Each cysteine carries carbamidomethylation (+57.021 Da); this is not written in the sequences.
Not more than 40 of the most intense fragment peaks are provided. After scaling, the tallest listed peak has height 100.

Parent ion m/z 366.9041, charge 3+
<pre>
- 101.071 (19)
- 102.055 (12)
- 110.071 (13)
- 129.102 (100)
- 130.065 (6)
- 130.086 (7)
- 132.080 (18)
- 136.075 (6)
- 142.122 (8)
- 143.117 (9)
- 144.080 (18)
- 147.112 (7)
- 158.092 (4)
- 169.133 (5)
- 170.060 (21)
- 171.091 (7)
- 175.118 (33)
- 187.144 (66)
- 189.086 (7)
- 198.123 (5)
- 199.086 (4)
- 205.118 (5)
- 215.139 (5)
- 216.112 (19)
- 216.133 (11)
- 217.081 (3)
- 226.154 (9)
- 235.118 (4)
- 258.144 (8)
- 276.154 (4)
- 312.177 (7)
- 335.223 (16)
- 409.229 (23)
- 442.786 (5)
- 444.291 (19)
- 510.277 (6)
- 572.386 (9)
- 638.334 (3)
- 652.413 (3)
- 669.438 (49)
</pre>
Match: TISKPKGLVR
Estimated confidence: 0.99
Mods: none | Monoisotopic mass: 1097.6921 Da | Error: -1.5 ppm | Intensity explained: 36% | Bond coverage: 5 of 9 | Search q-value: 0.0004 | Observed mass: 1097.690 Da
Labelled peaks: 158.092 is y1-NH3 | 175.118 is y1 | 187.144 is a2 | 215.139 is b2 | 335.223 is y6^2 | 442.786 is y8^2 | 444.291 is y4 | 572.386 is y5 | 652.413 is y6-NH3 | 669.438 is y6

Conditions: This one is from Rattus norvegicus. The sample: method: nanoLC-MS/MS, data-dependent acquisition, label-free. Proteolysis was carried out with trypsin.